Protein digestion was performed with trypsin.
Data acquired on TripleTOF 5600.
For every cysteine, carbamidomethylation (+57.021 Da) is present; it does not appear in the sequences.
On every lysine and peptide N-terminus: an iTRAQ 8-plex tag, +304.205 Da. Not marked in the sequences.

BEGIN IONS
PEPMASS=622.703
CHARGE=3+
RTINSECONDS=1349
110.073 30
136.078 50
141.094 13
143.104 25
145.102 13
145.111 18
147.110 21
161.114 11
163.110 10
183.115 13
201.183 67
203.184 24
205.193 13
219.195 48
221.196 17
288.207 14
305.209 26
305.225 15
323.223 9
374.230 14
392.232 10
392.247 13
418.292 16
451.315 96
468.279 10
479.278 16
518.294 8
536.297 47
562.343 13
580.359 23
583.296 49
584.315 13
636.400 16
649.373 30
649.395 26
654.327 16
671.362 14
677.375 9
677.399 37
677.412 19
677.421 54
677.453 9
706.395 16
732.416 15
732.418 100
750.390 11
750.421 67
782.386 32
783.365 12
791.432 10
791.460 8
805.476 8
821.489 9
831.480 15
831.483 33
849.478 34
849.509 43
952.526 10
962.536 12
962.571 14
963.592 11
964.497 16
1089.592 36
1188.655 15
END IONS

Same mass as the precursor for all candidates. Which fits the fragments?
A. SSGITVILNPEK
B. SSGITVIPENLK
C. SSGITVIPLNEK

Option A: SSGITVILNPEK. Matches among the b and y ions: 11 for A, 9 for B and 9 for C.

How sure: high, 99%
Marked peaks: 732.418 b5-H2O, 451.315 y1, 750.421 b5, 536.297 b3, 849.509 b6, 831.483 b6-H2O, 649.373 b4, 580.359 y2, 677.412 y3, 479.278 b2, 962.571 b7, 392.247 b1, 562.343 y2-H2O, 518.294 b3-H2O, 791.460 y4